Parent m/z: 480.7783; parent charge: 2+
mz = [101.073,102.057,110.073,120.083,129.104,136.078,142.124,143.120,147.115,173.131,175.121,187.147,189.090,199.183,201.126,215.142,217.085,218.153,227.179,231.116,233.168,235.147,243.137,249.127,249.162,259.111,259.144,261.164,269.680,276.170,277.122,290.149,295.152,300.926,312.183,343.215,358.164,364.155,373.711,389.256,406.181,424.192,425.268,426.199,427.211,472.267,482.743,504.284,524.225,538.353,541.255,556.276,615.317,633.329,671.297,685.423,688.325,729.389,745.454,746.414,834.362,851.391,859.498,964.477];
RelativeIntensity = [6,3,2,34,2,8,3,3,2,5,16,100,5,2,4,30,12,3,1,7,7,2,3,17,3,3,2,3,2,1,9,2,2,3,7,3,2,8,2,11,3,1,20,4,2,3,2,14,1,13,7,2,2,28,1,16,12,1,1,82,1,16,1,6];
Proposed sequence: TIIEDLTR [confident, 99%]
Chemical formula: C41H73N11O15 | Monoisotopic mass: 959.5288 Da | Precursor mass error: +13.8 ppm | Matched intensity: 53% | Backbone bonds with an ion: 7 of 7 | Protein: Polyribonucleotide nucleotidyltransferase (pnp, A0A7Z8CYB3) | Protein's organism: Carnobacterium divergens | Observed mass: 959.542 Da | Residues the ladder does not order: none
Fragment annotation:
E immonium 102.057
y1 175.121
a2 187.147
internal II-CO 199.183
b2 215.142
internal II 227.179
internal IE 243.137
y2-NH3 259.144
y2 276.170
internal IED 358.164
y6²⁺ 373.711
y3 389.256
precursor-NH3²⁺ 472.267
y4 504.284
y5-H2O 615.317
y5 633.329
y6-NH3 729.389
y6 746.414
y7 859.498
Probable co-eluting peptide: ISEFLYFNHDR (3+), giving b2 201.126, y2 290.149, y3 427.211, y4 541.255, y5 688.325, y6 851.391, y7 964.477

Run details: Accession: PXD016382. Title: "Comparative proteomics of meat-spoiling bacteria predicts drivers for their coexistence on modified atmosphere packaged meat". Conditions of this sample: material: bacterial cells; medium: meat simulation medium; time: exponential growth phase. The proteins underwent trypsin digestion. Mass spectrometer Q Exactive HF-X, fragmentation HCD.